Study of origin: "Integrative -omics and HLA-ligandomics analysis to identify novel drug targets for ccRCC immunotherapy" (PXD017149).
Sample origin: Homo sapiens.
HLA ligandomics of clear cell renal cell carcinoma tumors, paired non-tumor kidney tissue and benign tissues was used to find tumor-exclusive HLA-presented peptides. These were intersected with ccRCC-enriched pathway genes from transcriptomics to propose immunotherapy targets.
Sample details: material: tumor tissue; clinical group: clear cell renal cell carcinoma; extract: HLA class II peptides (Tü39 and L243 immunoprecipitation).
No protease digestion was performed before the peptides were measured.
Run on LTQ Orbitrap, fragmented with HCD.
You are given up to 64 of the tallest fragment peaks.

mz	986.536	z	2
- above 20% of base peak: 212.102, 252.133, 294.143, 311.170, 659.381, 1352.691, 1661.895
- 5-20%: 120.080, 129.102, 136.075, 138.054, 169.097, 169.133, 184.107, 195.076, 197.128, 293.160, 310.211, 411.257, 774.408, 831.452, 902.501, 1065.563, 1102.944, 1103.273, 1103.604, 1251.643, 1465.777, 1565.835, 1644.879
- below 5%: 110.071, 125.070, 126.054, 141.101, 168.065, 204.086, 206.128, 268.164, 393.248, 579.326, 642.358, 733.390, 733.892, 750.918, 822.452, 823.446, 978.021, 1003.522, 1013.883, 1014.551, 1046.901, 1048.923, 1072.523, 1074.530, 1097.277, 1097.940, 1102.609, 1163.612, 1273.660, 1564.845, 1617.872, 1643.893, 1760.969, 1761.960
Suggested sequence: NPVPVITWYKDNRLLSG [confident]
Modified residues: none
Chemical formula: C91H142N24O25
Theoretical neutral mass: 1971.0578 Da
Explained intensity: 77%
Backbone bonds with an ion: 10 of 16
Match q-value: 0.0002
Species: Homo sapiens
Precursor neutral mass: 1971.057 Da
Fragment ions: 1661.895 y14 | 294.143 b3-NH3 | 311.170 b3 | 659.381 y6 | 212.102 b2 | 1352.691 y11 | 197.128 internal PV | 831.452 y14(2+) | 1065.563 y9 | 1251.643 y10 | 293.160 b3-H2O | 169.133 internal PV-CO | 195.076 b2-NH3 | 1465.777 y12 | 902.501 y8 | 1644.879 y14-NH3 | 136.075 immonium Y | 310.211 internal PVI | 184.107 a2 | 774.408 y7 | 411.257 internal PVIT | 1565.835 y13 isotope | 393.248 internal PVPV | 1564.845 y13 | 1761.960 y15 isotope | 733.892 y12(2+) isotope | 1643.893 y14-H2O | 1760.969 y15 | 733.390 y12(2+) | 642.358 y6-NH3 | 978.021 p-NH3(2+) | 822.452 y14-H2O(2+)